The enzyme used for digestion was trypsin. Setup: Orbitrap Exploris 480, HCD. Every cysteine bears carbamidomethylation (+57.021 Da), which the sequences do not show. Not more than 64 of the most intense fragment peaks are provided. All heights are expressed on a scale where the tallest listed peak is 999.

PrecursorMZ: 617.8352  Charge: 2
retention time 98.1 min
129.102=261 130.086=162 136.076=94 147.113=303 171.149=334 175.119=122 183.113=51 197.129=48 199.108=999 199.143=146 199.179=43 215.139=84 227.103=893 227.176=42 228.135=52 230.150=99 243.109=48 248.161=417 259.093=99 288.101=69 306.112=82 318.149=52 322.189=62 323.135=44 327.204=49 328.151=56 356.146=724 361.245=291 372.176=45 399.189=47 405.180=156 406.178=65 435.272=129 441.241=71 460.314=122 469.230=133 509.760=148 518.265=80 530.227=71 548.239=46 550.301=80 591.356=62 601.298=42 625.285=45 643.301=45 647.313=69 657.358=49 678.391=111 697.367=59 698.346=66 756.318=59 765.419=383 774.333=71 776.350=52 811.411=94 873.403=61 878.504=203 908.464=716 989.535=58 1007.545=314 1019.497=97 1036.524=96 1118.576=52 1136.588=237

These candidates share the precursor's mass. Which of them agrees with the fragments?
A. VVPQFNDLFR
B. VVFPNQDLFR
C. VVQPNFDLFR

C

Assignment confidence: confident, 99%
Fragment assignments: 171.149 is a2 | 175.119 is y1 | 199.143 is b2 | 322.189 is y2 | 327.204 is b3 | 435.272 is y3 | 509.760 is y8-H2O^2 | 550.301 is y4 | 697.367 is y5 | 811.411 is y6 | 908.464 is y7 | 1019.497 is y8-NH3 | 1036.524 is y8 | 1118.576 is y9-NH3